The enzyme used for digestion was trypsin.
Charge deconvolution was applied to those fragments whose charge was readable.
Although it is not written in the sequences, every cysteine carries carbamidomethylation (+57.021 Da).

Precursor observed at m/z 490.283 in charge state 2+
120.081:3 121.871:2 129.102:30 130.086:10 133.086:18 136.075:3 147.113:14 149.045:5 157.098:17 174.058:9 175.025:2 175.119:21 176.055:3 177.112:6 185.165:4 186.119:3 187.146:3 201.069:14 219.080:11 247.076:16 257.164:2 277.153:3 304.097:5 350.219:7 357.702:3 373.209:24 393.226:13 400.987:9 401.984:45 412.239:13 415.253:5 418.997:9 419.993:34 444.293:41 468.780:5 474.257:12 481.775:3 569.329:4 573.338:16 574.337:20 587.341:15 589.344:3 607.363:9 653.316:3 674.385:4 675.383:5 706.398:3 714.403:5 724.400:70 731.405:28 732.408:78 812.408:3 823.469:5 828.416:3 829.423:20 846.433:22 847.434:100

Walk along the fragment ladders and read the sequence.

For precursor m/z 490.283 and charge 2+: neutral mass 978.551 Da.

Starting from water plus a proton (19.018), the y series reads from the C-terminus:
y1 147.113: +128.095 = K
y3 373.209: +226.096 = a gap that could be E + P
y4 474.257: +101.048 = T
y5 587.341: +113.084 = L/I
y6 724.400: +137.059 = H
y7 823.469: +99.069 = V
MH+ minus the last y ion: 156.09 = a gap that could be R, or G + V

The b series goes from the N-terminus, and its starting value is a proton (1.007):
b? 157.098: +156.091 = a gap that could be R, or G + V
b? 393.226: +236.128 = a gap that could be H + V
b? 607.363: +214.137 = a gap that could be L/I + T
Last b ion to MH+ minus water: 354.19 = a gap of unknown composition

Result: <156.091>VHLT<226.096>K, incomplete where a mass is shown. L stands for leucine or isoleucine, which have the same mass.

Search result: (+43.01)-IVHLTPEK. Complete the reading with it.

156.091: (+43.01)-I, 156.090 by calculation
226.096: PE, 226.095 by calculation
Calculated mass 978.550 Da; observed 978.551 Da.

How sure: 0.90
What each peak is:
y1 147.113
y3 373.209
y4 474.257
y5 587.341
y6 724.400
y7 823.469
y7 2+ 412.239
b1 157.098
b3 393.226
b5 607.363
y1-NH3 130.086
y5-H2O 569.329
b5-H2O 589.344
a1 129.102
precursor-NH3 2+ 481.775
int VHL 350.219